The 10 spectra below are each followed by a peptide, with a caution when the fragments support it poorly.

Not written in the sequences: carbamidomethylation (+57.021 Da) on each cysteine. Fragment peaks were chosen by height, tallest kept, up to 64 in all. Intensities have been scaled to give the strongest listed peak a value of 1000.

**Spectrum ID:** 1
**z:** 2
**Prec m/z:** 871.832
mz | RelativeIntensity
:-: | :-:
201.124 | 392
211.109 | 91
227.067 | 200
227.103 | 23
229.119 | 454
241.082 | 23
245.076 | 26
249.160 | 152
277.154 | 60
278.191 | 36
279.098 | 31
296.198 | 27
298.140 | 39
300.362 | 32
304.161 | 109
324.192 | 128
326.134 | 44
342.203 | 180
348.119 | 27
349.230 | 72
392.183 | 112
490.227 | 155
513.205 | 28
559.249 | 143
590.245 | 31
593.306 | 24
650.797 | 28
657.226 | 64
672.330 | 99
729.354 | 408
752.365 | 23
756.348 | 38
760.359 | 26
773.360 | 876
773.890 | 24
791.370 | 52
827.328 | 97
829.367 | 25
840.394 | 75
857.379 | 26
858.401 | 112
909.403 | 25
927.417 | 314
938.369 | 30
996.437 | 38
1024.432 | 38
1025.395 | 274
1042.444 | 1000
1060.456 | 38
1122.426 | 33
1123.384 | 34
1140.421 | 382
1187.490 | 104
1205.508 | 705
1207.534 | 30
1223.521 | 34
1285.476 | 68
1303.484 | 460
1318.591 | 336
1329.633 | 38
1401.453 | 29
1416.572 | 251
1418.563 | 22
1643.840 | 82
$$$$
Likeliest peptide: EVLYDS(ph)EGLS(ph)GEER (99%)
Explained peaks: {"201.12": "a(2)", "211.11": "b(2)-H2O", "229.12": "b(2)", "249.16": "internal LY-CO", "277.15": "internal LY", "279.10": "internal YD", "304.16": "y(2)", "324.19": "b(3)-H2O", "342.20": "b(3)", "392.18": "internal LYD", "490.23": "y(4)", "513.21": "y(9)-H3PO4++", "559.25": "y(5)-H3PO4", "657.23": "y(5)", "672.33": "y(6)-H3PO4", "729.35": "y(7)-H3PO4", "827.33": "y(7)", "858.40": "y(8)-H3PO4", "938.37": "y(8)-H2O", "1025.40": "y(9)-H3PO4", "1123.38": "y(9)", "1140.42": "y(10)-H3PO4", "1303.48": "y(11)-H3PO4", "1401.45": "y(11)", "1416.57": "y(12)-H3PO4"}

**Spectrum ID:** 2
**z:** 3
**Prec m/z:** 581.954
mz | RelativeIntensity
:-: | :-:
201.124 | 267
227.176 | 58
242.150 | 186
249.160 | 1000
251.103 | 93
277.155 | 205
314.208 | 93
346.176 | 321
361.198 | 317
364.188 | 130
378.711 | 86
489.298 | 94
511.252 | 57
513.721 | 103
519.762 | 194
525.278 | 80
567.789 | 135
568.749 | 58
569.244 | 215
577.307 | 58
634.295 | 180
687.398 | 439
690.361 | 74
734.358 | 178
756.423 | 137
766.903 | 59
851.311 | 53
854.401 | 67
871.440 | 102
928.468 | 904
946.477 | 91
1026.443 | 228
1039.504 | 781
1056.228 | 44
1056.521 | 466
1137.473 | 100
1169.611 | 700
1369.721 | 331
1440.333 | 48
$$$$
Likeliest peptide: LYSILQGDS(ph)PTKWR (99%)
Explained peaks: {"201.12": "internal SI", "227.18": "internal IL", "242.15": "internal LQ", "249.16": "a(2)", "251.10": "internal YS", "277.16": "b(2)", "314.21": "internal SIL", "346.18": "b(3)-H2O", "361.20": "y(2)", "364.19": "b(3)", "378.71": "y(6)-H3PO4++", "489.30": "y(3)", "513.72": "y(8)++", "568.75": "y(9)-H2O++", "569.24": "y(9)-NH3++", "634.30": "y(10)++", "687.40": "y(5)", "734.36": "y(12)++", "756.42": "y(6)-H3PO4", "766.90": "y(13)-H3PO4++", "854.40": "y(6)", "871.44": "y(7)-H3PO4", "928.47": "y(8)-H3PO4", "1026.44": "y(8)", "1056.52": "b(10)-H3PO4", "1137.47": "b(10)-NH3", "1169.61": "y(10)-H3PO4", "1369.72": "y(12)-H3PO4"}

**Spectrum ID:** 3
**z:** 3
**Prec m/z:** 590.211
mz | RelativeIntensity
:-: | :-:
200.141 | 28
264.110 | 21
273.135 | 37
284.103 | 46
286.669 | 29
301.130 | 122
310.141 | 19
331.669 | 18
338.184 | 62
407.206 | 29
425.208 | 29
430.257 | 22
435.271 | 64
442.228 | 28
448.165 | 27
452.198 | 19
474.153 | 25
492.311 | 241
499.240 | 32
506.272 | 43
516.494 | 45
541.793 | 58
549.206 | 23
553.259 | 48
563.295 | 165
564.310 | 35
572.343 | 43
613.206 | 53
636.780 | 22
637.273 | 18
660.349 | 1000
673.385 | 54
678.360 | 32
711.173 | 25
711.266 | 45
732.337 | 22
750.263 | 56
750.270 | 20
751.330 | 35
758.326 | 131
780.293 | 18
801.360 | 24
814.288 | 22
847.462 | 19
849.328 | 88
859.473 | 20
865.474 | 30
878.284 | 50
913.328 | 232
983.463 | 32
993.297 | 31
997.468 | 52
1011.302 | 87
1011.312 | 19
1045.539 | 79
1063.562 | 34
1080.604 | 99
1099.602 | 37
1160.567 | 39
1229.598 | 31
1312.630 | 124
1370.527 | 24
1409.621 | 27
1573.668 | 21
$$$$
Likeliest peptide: YHGHS(ph)M(ox)SDPGVS(ph)YR (85%); YHGHSM(ox)S(ph)DPGVS(ph)YR (15%)
The peaks do not settle the modification site.
Explained peaks under the best match: {"273.14": "a(2)", "301.13": "b(2)", "338.18": "y(2)", "407.21": "y(3)-H3PO4", "506.27": "y(4)-H3PO4", "563.30": "y(5)-H3PO4", "660.35": "y(6)-H3PO4", "711.27": "b(6)-H3PO4", "758.33": "y(6)", "913.33": "b(8)-H3PO4", "993.30": "b(8)-H2O", "1011.30": "b(8)", "1370.53": "y(12)-H3PO4"}

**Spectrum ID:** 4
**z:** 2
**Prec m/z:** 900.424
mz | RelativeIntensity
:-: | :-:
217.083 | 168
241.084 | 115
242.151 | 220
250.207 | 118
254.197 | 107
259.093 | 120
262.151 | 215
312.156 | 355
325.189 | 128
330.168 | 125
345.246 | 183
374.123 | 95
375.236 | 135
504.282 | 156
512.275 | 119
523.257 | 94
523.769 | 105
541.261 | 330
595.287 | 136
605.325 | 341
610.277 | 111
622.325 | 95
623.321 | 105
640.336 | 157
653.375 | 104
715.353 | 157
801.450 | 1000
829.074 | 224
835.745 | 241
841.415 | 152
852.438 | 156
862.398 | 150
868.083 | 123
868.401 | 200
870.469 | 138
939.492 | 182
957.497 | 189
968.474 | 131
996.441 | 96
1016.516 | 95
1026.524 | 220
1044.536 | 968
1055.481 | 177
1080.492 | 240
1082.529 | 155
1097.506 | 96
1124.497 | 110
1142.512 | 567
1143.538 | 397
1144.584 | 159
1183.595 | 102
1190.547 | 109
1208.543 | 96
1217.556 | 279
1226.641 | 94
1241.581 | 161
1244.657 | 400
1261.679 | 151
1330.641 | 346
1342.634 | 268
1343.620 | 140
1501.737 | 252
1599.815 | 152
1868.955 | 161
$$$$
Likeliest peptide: DTLQTVSSS(ph)PVTEISR (98%)
Explained peaks: {"217.08": "b(2)", "242.15": "internal LQ", "262.15": "y(2)", "312.16": "b(3)-H2O", "330.17": "b(3)", "375.24": "y(3)", "504.28": "y(4)", "541.26": "b(5)-H2O", "605.33": "y(5)", "640.34": "b(6)-H2O", "801.45": "y(7)", "870.47": "y(8)-H3PO4", "957.50": "y(9)-H3PO4", "1044.54": "y(10)-H3PO4", "1055.48": "y(9)", "1124.50": "y(10)-H2O", "1142.51": "y(10)", "1241.58": "y(11)", "1244.66": "y(12)-H3PO4", "1342.63": "y(12)"}

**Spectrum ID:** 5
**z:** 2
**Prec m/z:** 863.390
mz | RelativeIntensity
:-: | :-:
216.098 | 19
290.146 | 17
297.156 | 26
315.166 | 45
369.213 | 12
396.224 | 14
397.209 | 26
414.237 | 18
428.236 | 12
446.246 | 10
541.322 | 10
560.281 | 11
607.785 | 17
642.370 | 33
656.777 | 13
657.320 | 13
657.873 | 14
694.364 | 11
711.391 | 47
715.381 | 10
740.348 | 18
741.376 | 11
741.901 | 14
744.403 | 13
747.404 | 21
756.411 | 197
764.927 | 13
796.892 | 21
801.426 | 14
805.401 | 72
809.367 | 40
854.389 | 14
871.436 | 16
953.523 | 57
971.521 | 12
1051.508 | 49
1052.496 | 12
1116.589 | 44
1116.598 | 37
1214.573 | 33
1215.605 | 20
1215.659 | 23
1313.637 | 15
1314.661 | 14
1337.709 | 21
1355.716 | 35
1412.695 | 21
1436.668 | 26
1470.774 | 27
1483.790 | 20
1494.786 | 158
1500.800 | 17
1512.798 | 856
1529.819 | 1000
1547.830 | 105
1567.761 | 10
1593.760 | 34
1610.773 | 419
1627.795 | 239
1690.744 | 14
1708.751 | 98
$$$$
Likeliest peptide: QSVVYGGKS(ph)T(ph)IRDR (90%)
Explained peaks: {"216.10": "b(2)", "290.15": "y(2)", "297.16": "b(3)-H2O", "315.17": "b(3)", "396.22": "b(4)-H2O", "397.21": "b(4)-NH3", "414.24": "b(4)", "428.24": "y(3)-H2O", "446.25": "y(3)", "541.32": "y(4)-H2O", "607.79": "y(10)-H3PO4++", "642.37": "y(5)-H3PO4", "656.78": "y(10)++", "657.32": "y(11)-H3PO4++", "740.35": "y(5)", "801.43": "b(8)-H2O", "809.37": "y(6)-H3PO4", "854.39": "parent-H2O++", "1051.51": "y(9)-H3PO4", "1214.57": "y(10)-H3PO4", "1313.64": "y(11)-H3PO4", "1412.70": "y(12)-H3PO4"}

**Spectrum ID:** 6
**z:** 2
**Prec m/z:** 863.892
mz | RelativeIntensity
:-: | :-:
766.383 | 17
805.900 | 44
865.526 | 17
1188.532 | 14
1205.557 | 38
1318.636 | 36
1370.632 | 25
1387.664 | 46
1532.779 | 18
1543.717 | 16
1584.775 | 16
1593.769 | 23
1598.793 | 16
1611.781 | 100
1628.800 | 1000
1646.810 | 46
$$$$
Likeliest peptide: LQS(ph)IGTENTEENRR (60%); anything else (40%)
Explained peaks: {"1188.53": "y(10)-NH3", "1205.56": "y(10)", "1318.64": "y(11)", "1387.66": "y(12)-H3PO4"}

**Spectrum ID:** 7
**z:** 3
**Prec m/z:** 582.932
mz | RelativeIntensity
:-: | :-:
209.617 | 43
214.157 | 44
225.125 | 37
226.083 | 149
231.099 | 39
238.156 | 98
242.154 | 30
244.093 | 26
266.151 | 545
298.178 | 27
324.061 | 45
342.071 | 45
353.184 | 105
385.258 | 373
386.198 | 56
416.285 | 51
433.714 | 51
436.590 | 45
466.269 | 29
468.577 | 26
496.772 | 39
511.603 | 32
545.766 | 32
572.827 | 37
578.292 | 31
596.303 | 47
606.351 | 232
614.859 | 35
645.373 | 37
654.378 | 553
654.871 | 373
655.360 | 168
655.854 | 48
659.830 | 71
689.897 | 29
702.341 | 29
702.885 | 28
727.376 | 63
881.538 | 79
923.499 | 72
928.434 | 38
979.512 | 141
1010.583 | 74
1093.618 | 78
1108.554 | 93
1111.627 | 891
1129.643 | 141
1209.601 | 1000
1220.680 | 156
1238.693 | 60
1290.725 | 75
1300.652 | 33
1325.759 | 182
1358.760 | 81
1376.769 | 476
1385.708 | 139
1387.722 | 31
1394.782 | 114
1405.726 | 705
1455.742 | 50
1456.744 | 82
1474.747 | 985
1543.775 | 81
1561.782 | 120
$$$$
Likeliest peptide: SSS(ph)PVTELASRS(ph)PIR (45%); S(ph)SSPVTELASRS(ph)PIR (30%); SS(ph)SPVTELASRS(ph)PIR (15%)
The peaks do not settle the modification site.
Explained peaks under the best match: {"231.10": "internal TE", "244.09": "b(3)-H3PO4", "298.18": "internal PVT", "324.06": "b(3)-H2O", "342.07": "b(3)", "385.26": "y(3)", "433.71": "y(7)++", "596.30": "y(10)-H2O++", "654.38": "y(12)-H3PO4++", "881.54": "y(8)-H3PO4", "979.51": "y(8)", "1010.58": "y(9)-H3PO4", "1108.55": "y(9)", "1111.63": "y(10)-H3PO4", "1209.60": "y(10)", "1387.72": "y(12)-H2O", "1405.73": "y(12)", "1474.75": "y(13)-H3PO4", "1561.78": "y(14)-H3PO4"}

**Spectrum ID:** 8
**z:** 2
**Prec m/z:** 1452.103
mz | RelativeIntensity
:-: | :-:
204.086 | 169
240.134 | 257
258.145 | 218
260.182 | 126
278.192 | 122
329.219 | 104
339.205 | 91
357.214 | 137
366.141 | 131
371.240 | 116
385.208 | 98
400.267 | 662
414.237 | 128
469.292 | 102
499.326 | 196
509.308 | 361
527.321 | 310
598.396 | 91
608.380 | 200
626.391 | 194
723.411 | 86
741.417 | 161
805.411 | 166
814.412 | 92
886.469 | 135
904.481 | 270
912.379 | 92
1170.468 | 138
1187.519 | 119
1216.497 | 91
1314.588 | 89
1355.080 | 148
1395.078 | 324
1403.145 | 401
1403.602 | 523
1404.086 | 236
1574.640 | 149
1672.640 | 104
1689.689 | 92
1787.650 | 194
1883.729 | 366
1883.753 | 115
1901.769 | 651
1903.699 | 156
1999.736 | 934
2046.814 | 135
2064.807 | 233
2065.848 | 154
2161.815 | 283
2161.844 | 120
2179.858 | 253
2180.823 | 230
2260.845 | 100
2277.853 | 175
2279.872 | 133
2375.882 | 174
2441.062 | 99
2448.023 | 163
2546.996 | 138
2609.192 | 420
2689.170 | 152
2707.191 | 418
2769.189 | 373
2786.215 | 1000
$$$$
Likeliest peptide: GSLVGLVDYPDDEEEDEEEESS(ph)PRK (98%)
Explained peaks: {"240.13": "b(3)-H2O", "258.15": "b(3)", "329.22": "a(4)", "339.21": "b(4)-H2O", "357.21": "b(4)", "385.21": "internal GLVD", "400.27": "y(3)", "414.24": "b(5)", "469.29": "y(4)-H3PO4", "499.33": "a(6)", "509.31": "b(6)-H2O", "527.32": "b(6)", "598.40": "a(7)", "608.38": "b(7)-H2O", "626.39": "b(7)", "723.41": "b(8)-H2O", "741.42": "b(8)", "814.41": "y(7)-H3PO4", "886.47": "b(9)-H2O", "904.48": "b(9)", "912.38": "y(7)", "1170.47": "y(9)", "1187.52": "y(10)-H3PO4", "1574.64": "y(13)-H3PO4", "1672.64": "y(13)", "1689.69": "y(14)-H3PO4", "1787.65": "y(14)", "1901.77": "y(16)-H3PO4", "1999.74": "y(16)", "2064.81": "y(17)-H3PO4", "2179.86": "y(18)-H3PO4", "2277.85": "y(18)", "2547.00": "y(21)"}

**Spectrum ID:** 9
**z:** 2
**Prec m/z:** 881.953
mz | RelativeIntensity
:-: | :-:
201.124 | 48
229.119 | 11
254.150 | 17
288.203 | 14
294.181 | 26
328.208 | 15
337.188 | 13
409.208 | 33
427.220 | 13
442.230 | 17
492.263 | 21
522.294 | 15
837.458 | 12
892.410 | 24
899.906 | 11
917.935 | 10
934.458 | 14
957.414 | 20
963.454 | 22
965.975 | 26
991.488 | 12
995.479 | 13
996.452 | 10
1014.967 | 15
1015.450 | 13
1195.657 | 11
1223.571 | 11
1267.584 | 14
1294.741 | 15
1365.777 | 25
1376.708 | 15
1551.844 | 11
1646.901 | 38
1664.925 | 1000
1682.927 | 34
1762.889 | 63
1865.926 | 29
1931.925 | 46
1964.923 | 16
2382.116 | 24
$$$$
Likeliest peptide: IGEAVGLQPTRWS(ph)LR (60%); IGEAVGLQPT(ph)RWSLR (30%)
The peaks do not settle the modification site.
Explained peaks under the best match: {"288.20": "y(2)", "995.48": "y(7)", "1195.66": "y(10)-H3PO4", "1294.74": "y(11)-H3PO4", "1365.78": "y(12)-H3PO4", "1551.84": "y(14)-H3PO4", "1762.89": "parent"}

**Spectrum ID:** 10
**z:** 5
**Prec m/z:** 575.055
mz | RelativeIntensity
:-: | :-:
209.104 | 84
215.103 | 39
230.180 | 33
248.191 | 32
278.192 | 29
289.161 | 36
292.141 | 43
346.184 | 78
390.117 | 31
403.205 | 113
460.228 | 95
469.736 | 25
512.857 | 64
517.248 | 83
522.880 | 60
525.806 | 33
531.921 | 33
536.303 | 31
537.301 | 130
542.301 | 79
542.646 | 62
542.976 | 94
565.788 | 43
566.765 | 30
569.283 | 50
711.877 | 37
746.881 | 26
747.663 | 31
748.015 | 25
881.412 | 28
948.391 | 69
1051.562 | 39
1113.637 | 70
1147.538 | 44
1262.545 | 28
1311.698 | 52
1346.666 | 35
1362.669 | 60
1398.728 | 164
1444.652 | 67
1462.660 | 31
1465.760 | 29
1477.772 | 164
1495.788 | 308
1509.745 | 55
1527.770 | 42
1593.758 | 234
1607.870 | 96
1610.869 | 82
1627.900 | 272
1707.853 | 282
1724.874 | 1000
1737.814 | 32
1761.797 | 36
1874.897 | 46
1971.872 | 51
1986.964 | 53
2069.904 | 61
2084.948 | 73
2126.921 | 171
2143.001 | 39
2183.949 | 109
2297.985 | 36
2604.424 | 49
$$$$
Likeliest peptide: AHT(ph)PTPGIYMGRPTHSGGGGGGGGGGGGGGGGR (75%); anything else (25%)
Explained peaks: {"209.10": "b(2)", "289.16": "y(3)", "292.14": "b(3)-H3PO4", "346.18": "y(4)", "390.12": "b(3)", "403.21": "y(5)", "460.23": "y(6)", "517.25": "y(7)", "747.66": "b(24)+++", "2069.90": "b(21)", "2126.92": "b(22)", "2143.00": "b(24)-H3PO4", "2183.95": "b(23)", "2297.99": "b(25)"}

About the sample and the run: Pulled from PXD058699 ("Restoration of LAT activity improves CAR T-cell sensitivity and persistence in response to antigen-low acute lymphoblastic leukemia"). The sample was taken from Homo sapiens. The study asks why CD22BBz CAR T-cells respond poorly to antigen-low leukemia, using SILAC phosphoproteomics. CD22BBz CAR Jurkat cells were co-incubated for 15 minutes with NALM6 cells expressing wild-type or low CD22. Heavy and light CAR-Jurkat cells were mixed per replicate, with label-flip in two of four replicates. Enzymatic digestion was performed using trypsin. The data come from Q Exactive HF-X. Fragment peaks have been charge-reduced to 1+ wherever their charge could be determined.